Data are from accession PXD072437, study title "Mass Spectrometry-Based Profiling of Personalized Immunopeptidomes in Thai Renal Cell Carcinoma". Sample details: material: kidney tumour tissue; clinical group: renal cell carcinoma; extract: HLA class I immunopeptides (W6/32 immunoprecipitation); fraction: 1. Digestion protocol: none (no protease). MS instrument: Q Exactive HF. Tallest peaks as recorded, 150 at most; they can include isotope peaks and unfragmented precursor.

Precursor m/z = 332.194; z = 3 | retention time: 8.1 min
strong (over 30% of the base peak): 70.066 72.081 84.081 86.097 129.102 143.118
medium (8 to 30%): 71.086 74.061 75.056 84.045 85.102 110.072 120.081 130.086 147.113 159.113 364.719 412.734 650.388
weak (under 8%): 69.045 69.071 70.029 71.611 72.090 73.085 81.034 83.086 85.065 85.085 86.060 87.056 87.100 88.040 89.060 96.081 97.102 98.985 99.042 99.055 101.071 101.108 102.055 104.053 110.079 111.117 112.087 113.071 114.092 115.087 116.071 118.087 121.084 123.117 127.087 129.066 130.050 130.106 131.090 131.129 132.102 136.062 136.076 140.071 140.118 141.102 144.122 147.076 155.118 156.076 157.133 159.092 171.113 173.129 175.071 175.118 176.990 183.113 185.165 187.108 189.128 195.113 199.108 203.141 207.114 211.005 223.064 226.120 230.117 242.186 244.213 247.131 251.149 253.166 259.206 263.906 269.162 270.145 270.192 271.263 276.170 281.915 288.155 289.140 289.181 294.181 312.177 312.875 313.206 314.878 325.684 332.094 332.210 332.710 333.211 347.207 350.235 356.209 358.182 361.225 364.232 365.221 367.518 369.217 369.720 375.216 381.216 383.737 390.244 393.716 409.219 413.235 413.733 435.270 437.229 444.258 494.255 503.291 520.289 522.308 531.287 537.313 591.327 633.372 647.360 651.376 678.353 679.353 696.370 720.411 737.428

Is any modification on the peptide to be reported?
Nope.

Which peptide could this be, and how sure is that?
GISSIRSFK [very strong, 99%]

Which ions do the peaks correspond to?
Imm-L/I: 86.10
a2: 143.12
y1-H2O: 129.10
Imm-K-NH3: 84.08
y1-NH3: 130.09
y1: 147.11
y1++: 74.06
Imm-F: 120.08
y7++: 412.73
y5: 650.39
b2: 171.11
a2 13C: 144.12
y6++: 369.22
y7++ 13C: 413.24
Imm-L/I 13C: 87.10
y6: 737.43
y1-H2O 13C: 130.11
Imm-K-NH3 13C: 85.09
y4: 537.31
y5-NH3: 633.37
internal-SSIR: 444.26
y3: 381.22
internal-ISS: 288.16
y4-NH3: 520.29
Imm-R-NH3: 112.09
y6-NH3: 720.41
y2: 294.18
y2-H2O: 276.17
Imm-F 13C: 121.08
Imm-K: 101.11
y6++ 13C: 369.72
y4++: 269.16
internal-ISS-H2O: 270.15
y7++ 13C2: 413.73
y1-NH3 13C: 131.09